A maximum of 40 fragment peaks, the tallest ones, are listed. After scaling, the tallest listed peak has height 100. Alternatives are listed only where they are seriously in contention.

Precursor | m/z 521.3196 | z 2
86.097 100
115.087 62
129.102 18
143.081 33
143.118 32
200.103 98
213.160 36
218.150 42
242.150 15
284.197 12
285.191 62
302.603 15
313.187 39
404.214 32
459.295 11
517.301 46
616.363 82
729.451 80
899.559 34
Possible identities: {"AAGLIVIADAK": "99%"}
PTMs: none; Theoretical neutral mass: 1040.6230 Da; Precursor mass error: +1.6 ppm; Cleavages seen: 7 of 10; Protein: Orotidine-5'-phosphate decarboxylase (pyrF, A0AAJ5VE74); Precursor neutral mass: 1040.625 Da; Order not fixed by the main ion series: A8-D9, A10-K11
Matched peaks:
218.150,y2
404.214,y4
517.301,y5
616.363,y6
729.451,y7
899.559,y9
143.081,b2
200.103,b3
313.187,b4
129.102,y1-H2O
115.087,a2
285.191,a4
213.160,internal IV
242.150,internal AGL
284.197,internal GLI
86.097,imm. L/I

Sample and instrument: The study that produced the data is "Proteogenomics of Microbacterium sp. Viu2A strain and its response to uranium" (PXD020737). The sample was taken from Microbacterium sp. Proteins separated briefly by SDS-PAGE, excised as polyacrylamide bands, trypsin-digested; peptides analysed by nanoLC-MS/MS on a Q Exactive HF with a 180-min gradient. The sample: strain: Viu2A. The protease here was trypsin. The peptides were measured on Q Exactive HF.